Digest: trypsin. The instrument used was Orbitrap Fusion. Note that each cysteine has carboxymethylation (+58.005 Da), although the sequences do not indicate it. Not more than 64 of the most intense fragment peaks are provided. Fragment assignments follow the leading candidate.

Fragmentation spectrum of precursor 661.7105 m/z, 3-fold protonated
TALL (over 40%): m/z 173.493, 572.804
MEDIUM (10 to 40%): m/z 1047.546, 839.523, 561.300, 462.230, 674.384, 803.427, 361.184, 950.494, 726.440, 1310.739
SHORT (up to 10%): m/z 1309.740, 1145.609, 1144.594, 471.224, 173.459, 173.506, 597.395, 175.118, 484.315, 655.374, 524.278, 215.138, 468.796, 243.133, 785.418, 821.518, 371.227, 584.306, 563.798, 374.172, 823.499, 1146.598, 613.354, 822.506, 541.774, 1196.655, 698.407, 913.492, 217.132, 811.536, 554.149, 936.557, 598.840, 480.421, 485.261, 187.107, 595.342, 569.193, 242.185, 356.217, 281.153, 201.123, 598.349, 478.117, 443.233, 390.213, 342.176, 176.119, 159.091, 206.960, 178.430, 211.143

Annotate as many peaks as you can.
175.118  y1
361.184  y3
462.230  y4
561.300  y5
281.153  y5^2
674.384  y6
803.427  y7
950.494  y8
1047.546  y9
524.278  y9^2
1144.594  y10
572.804  y10^2
242.185  b2
371.227  b3
484.315  b4
597.395  b5
726.440  b6
839.523  b7
468.796  b8^2
1309.740  b11
655.374  b11^2
785.418  y7-H2O
563.798  y10-H2O^2
821.518  b7-H2O
822.506  b7-NH3
201.123  internal VT
211.143  internal LP
215.138  internal EL-CO
243.133  internal EL
356.217  internal ELI
374.172  internal PFE
471.224  internal PPFE
485.261  internal ELIE
584.306  internal PPFEI
1310.739  b11+i

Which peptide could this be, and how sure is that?
LKELIELPPFEIVTGER (prob. 99%)

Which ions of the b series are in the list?
b2, b3, b4, b5, b6, b7, b8 and b11.

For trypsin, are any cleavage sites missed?
Missed after K2; count 1.

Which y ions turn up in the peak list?
y1, y3, y4, y5, y6, y7, y8, y9 and y10.